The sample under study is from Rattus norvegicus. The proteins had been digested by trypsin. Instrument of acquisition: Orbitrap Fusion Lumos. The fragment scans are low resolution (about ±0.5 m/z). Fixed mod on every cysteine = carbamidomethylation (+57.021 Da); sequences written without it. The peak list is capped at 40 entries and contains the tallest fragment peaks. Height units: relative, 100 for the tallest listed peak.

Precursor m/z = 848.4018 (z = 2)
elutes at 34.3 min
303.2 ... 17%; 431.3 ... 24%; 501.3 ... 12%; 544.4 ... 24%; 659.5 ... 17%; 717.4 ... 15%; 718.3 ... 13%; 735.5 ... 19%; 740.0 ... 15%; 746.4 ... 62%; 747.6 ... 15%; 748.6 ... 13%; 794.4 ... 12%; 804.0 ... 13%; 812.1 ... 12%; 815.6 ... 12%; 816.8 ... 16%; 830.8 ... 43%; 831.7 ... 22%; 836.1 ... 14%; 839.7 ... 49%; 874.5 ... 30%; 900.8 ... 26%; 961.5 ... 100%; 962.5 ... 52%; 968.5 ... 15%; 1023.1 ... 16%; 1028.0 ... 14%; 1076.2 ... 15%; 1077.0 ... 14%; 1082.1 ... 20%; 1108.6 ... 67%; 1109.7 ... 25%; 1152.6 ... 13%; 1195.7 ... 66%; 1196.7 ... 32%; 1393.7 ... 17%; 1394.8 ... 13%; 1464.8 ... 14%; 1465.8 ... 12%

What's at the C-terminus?
R, that is, arginine.

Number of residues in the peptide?
A total of 16 residues.

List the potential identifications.
LSDGQSFSQSDLQAGR - firm, 99%

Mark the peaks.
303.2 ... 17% y3; 431.3 ... 24% y4; 501.3 ... 12% b5; 544.4 ... 24% y5; 659.5 ... 17% y6; 717.4 ... 15% b7-H2O; 718.3 ... 13% n/a; 735.5 ... 19% b7; 740.0 ... 15% n/a; 746.4 ... 62% y7; 747.6 ... 15% y7 M+1; 748.6 ... 13% n/a; 794.4 ... 12% a8; 804.0 ... 13% n/a; 812.1 ... 12% n/a; 815.6 ... 12% n/a; 816.8 ... 16% n/a; 830.8 ... 43% n/a; 831.7 ... 22% n/a; 836.1 ... 14% n/a; 839.7 ... 49% p-H2O^2+; 874.5 ... 30% y8; 900.8 ... 26% n/a; 961.5 ... 100% y9; 962.5 ... 52% y9 M+1; 968.5 ... 15% n/a; 1023.1 ... 16% n/a; 1028.0 ... 14% n/a; 1076.2 ... 15% n/a; 1077.0 ... 14% n/a; 1082.1 ... 20% n/a; 1108.6 ... 67% y10; 1109.7 ... 25% y10 M+1; 1152.6 ... 13% b11; 1195.7 ... 66% y11; 1196.7 ... 32% y11 M+1; 1393.7 ... 17% b13; 1394.8 ... 13% b13 M+1; 1464.8 ... 14% b14; 1465.8 ... 12% b14 M+1

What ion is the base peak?
The peak at m/z 961.5 comes from y9, that is, the last 9 residues (SQSDLQAGR), charge 1+.

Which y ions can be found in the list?
y3, y4, y5, y6, y7, y8, y9, y10 and y11.